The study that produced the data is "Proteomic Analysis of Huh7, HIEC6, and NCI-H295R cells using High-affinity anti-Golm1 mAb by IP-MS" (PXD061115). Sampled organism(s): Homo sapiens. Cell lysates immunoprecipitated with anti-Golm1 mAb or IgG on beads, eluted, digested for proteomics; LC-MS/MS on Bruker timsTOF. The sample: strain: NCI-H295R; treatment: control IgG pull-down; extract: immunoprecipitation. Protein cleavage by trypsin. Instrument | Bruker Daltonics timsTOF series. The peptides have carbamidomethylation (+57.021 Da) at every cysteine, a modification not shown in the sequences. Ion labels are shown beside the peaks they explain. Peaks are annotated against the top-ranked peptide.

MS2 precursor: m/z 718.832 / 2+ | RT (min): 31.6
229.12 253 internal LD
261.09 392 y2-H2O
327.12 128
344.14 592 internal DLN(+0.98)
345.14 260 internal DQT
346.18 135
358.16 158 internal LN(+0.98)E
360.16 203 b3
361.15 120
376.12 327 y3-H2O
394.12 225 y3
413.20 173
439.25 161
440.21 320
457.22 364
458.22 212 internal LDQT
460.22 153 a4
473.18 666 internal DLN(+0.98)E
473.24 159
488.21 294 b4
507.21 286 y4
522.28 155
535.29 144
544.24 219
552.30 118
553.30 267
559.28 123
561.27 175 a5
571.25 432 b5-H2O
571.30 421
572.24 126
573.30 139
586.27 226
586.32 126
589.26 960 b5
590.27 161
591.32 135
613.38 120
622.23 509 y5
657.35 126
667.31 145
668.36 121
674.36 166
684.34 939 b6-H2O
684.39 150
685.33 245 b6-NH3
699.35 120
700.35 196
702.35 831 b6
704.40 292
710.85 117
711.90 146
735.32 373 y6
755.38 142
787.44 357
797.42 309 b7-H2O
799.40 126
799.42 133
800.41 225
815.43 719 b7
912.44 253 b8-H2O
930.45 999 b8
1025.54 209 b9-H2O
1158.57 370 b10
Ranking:
1) MLDQTLLDLN(+0.98)EM (confidence 0.99)
Formula: C60H101N13O23S2
Theoretical neutral mass: 1435.6575 Da
Share of listed intensity explained: 63%
Cleavages seen: 8 of 11
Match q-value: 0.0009
Protein: Isoform 2 of Tropomyosin alpha-3 chain (TPM3, P06753-2)
Position in protein: 237-248
Species: Homo sapiens
Observed mass: 1435.649 Da